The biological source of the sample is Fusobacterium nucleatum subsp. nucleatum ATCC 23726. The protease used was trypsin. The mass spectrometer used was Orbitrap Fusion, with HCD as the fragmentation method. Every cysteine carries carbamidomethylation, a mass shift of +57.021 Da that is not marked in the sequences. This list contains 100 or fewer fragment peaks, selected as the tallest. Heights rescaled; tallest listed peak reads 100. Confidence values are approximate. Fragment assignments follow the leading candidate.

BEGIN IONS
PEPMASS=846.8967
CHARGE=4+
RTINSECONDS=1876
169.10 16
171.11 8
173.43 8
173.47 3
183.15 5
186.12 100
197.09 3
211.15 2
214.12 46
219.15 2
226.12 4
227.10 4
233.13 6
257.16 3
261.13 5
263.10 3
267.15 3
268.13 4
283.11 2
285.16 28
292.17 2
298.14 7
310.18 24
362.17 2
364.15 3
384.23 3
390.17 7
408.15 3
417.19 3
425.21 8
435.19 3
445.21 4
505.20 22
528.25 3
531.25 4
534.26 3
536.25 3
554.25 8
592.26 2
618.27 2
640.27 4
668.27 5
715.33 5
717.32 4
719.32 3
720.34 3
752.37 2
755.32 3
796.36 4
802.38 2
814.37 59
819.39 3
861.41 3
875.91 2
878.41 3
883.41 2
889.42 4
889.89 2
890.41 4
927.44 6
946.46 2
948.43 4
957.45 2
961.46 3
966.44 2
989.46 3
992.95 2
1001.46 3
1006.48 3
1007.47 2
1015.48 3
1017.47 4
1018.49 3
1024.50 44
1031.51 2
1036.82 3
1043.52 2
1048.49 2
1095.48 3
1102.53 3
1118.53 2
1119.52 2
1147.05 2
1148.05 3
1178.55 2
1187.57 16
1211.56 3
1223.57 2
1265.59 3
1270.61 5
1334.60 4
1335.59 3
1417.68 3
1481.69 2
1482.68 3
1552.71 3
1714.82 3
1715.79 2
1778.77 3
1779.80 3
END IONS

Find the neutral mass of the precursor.
3383.558 Da, the result of (m/z minus 1.00728) times 4.

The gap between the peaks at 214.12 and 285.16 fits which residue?
The interval measures 71.04 and matches alanine (A), residue mass 71.04.

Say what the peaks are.
310.18 y2 | 425.21 y3 | 554.25 y4 | 717.32 y5 | 814.37 y6 | 927.44 y7 | 1024.50 y8 | 1187.57 y9 | 1334.60 y10 | 1481.69 y11 | 1552.71 y12 | 889.89 y14(2+) | 214.12 b2 | 285.16 b3 | 384.23 b4 | 1102.53 b10 | 292.17 y2-H2O | 536.25 y4-H2O | 796.36 y6-H2O | 1006.48 y8-H2O | 1007.47 y8-NH3 | 1270.61 y10-CH4SO | 1417.68 y11-CH4SO | 1714.82 y14-CH4SO | 197.09 b2-NH3 | 267.15 b3-H2O | 268.13 b3-NH3 | 1017.47 b18-NH3(2+) | 186.12 a2 | 257.16 a3 | 171.11 int(VA) | 183.15 int(PL-CO) | 211.15 int(PL) | 227.10 int(PE) | 233.13 int(YP-CO) | 261.13 int(YP) | 263.10 int(FD) | 298.14 int(PEA) | 362.17 int(VFD) | 364.15 int(FDT) | 390.17 int(PYE) | 435.19 int(FDTA) | 505.20 int(PYED) | 715.33 int(PLPYED)

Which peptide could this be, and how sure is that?
  NVAVFDTAFHQTM[Oxidation]KPEAFM[Oxidation]YPLPYEDYK	0.99

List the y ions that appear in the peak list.
y2, y3, y4, y5, y6, y7, y8, y9, y10, y11, y12 and y14.

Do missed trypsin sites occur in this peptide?
The peptide contains none.

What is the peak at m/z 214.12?
m/z 214.12 corresponds to b2, i.e. the first 2 residues (NV), charge 1+.

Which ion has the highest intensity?
You are looking at a2 at m/z 186.12, which corresponds to the first 2 residues (NV), charge 1+, minus CO.